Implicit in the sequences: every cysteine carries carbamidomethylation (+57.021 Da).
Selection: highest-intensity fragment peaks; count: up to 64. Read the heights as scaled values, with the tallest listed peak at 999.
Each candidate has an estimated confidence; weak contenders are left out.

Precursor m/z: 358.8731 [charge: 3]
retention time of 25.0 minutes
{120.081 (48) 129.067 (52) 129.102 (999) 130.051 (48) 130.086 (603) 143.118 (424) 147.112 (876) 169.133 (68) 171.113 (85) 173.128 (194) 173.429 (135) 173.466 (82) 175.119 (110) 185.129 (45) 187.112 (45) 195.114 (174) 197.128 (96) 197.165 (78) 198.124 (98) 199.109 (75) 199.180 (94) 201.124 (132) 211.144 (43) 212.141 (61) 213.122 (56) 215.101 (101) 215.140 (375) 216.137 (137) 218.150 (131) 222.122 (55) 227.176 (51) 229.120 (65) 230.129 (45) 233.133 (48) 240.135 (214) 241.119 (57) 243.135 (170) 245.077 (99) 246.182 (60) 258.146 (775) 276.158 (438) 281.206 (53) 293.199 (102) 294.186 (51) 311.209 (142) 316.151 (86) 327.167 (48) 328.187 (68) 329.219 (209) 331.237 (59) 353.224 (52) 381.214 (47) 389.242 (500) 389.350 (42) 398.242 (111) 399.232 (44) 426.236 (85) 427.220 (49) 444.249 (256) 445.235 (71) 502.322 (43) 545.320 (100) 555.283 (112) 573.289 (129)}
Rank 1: KSLDEILEK
Confidence: very strong
Chemical formula: C47H83N11O17
Error: +0.6 ppm
Explained intensity: 68%
Backbone bonds with an ion: 7 of 8
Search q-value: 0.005
Organism: Fusobacterium nucleatum
Precursor neutral mass: 1073.597 Da
Residues whose order the peaks leave open: K1-S2
Fragment ions: {"129.102": "y1-H2O", "130.086": "y1-NH3", "147.112": "y1", "173.128": "int(SL-CO)", "198.124": "b2-H2O", "199.109": "b2-NH3", "199.180": "int(IL-CO)", "201.124": "int(SL)", "215.140": "int(EI-CO)", "216.137": "b2", "227.176": "int(IL)", "229.120": "int(LD)", "243.135": "int(EI)", "245.077": "int(DE)", "258.146": "y2-H2O", "276.158": "y2", "311.209": "b3-H2O", "316.151": "int(SLD)", "329.219": "b3", "389.242": "y3", "426.236": "b4-H2O", "427.220": "b4-NH3", "444.249": "b4", "502.322": "y4", "555.283": "b5-H2O", "573.289": "b5"}

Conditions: Sample organism: Fusobacterium nucleatum subsp. nucleatum ATCC 23726. Sample details: strain: ATCC 23726. Proteins were cut into peptides with trypsin. Acquisition details: instrument Orbitrap Fusion, fragmentation HCD.